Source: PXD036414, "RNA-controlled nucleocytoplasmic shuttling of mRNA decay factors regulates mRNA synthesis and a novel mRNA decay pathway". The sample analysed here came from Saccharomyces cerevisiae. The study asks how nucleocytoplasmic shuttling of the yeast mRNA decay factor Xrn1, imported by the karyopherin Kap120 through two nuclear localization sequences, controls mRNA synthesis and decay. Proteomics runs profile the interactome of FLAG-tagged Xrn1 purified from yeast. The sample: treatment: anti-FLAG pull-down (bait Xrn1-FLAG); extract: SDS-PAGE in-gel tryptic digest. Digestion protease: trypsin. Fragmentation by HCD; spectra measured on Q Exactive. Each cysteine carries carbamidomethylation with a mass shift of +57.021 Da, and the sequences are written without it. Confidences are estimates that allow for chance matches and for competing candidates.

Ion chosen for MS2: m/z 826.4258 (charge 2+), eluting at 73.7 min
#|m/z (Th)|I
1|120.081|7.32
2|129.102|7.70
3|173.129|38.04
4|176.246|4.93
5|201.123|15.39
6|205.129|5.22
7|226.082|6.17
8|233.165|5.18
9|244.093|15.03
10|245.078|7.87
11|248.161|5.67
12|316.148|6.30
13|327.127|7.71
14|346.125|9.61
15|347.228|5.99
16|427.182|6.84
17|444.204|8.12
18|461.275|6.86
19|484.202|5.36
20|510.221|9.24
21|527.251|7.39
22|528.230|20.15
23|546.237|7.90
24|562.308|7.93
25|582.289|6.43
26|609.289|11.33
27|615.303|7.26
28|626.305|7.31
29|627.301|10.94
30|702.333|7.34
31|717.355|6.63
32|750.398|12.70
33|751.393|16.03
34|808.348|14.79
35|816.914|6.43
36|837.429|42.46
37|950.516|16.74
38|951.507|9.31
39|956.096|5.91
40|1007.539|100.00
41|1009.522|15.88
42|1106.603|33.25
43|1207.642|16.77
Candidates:
1) SIN[+0.9840]ETVGLSSTTNTVK [almost certain]
Chemical formula: C68H118N18O29; Mass error: +3.5 ppm; Backbone bonds with an ion: 10 of 15; Source protein: m7GpppN-mRNA hydrolase (DCP2, P53550); Precursor neutral mass: 1650.837 Da; Stretches of unproven order: S1-I2, S10-T12, T14-K16
Peak annotations:
- 347.228: y(3)
- 461.275: y(4)
- 750.398: y(7)
- 837.429: y(8)
- 950.516: y(9)
- 1007.539: y(10)
- 1106.603: y(11)
- 1207.642: y(12)
- 201.123: b(2)
- 316.148: b(3)
- 546.237: b(5)
- 702.333: b(7)
- 129.102: y(1)-18
- 717.355: y(14)-18^2
- 427.182: b(4)-18
- 528.230: b(5)-18
- 627.301: b(6)-18
- 173.129: a(2)
- 245.078: int(N[+0.9840]E)
- 346.125: int(N[+0.9840]ET)